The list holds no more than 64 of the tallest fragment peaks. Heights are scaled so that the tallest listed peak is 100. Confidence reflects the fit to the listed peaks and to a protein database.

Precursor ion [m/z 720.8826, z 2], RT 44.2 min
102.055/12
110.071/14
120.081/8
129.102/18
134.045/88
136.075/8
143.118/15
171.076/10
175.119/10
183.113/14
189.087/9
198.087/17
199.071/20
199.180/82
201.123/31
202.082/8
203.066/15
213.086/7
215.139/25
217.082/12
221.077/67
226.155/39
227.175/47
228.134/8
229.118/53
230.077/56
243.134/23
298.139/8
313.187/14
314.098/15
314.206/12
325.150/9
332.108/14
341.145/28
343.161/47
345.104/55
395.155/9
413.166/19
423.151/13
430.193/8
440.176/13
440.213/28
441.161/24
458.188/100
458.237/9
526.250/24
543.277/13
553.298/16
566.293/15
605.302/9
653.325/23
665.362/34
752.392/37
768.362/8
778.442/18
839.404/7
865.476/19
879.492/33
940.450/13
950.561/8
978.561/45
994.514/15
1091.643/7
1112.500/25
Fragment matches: 134.045: y1, 199.180: a2, 221.077: y2, 343.161: int DQV, 227.175: b2, 978.561: b9, 665.362: int PKPDQV, 879.492: b8, 440.213: int PDQV, 341.145: int PDQ, 553.298: int PDQVI, 203.066: y2-H2O, 566.293: int PKPDQ, 313.187: int SPK, 332.108: y3-H2O, 314.206: b3, 102.055: immonium E, 950.561: a9, 1091.643: b10
Ranking:
1. ILSPKPDQVIESD (0.99)
PTMs: none
Formula: C63H105N15O23
Share of listed intensity explained: 41%
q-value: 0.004
Neutral mass: 1439.751 Da
Residues whose order the peaks leave open: P4-Q8

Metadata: Source species: Synechococcus elongatus PCC 7942 = FACHB-805. Recorded for this sample: strain: PCC 7942; material: isolated thylakoid membranes; genotype: wild type; medium: BG11; treatment: growth light (40 µmol photons m-2 s-1); time: 14 days. Digestion enzyme: trypsin. Data acquired on Q Exactive.